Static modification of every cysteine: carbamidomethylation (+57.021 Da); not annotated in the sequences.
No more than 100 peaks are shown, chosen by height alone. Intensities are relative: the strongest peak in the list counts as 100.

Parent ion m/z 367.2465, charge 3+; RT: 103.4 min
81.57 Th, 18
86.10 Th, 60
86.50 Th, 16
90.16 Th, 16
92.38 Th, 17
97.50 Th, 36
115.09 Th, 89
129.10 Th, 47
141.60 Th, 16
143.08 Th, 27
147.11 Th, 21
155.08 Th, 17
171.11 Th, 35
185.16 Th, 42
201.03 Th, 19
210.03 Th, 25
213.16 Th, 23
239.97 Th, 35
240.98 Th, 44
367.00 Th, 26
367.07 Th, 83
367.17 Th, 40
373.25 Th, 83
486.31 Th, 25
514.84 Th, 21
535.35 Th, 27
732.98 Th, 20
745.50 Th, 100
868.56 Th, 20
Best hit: AAVLPLKFLK
Certainty: confident, 98%
Modified residues: none; Precursor error: +1.1 ppm; Backbone bonds with an ion: 5 of 9; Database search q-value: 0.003; Observed mass: 1098.718 Da; Order taken from the database: V3-L4, P5-L6, K7-L9
What each peak is:
745.50,y6
115.09,a2
373.25,y6++
86.10,imm(L/I)
129.10,y1-H2O
185.16,int(VL-CO)
171.11,int(AV)
535.35,y4
143.08,b2
486.31,int(PLKF)
213.16,int(VL)
514.84,y9++
147.11,y1

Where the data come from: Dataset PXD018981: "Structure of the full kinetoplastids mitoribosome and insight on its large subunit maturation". Species listed for the study: Leishmania tarentolae and Trypanosoma cruzi cruzi. Proteins were proteolysed with trypsin. Spectrometer: Q Exactive.